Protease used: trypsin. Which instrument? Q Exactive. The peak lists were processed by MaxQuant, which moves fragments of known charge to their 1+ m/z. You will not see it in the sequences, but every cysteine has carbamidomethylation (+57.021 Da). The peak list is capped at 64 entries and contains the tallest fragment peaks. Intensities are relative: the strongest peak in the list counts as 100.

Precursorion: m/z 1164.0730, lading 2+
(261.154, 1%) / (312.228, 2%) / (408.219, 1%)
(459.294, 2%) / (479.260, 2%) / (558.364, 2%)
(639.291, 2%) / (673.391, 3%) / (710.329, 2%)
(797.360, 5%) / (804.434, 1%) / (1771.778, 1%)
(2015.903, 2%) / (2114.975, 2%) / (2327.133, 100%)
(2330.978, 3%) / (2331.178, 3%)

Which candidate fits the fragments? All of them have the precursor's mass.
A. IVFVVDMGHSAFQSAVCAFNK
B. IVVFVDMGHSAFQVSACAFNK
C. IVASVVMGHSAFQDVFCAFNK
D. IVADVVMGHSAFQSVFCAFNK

Option B. Matches among the b and y ions: 9 for A, 13 for B, 5 for C and 5 for D.

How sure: confident
Assignments: [(2327.133, "precursor"), (797.360, "y7"), (673.391, "b6"), (639.291, "y5"), (479.260, "y4"), (312.228, "b3"), (710.329, "y6"), (459.294, "b4"), (2015.903, "y18"), (558.364, "b5"), (2114.975, "y19"), (408.219, "y3"), (261.154, "y2"), (804.434, "b7")]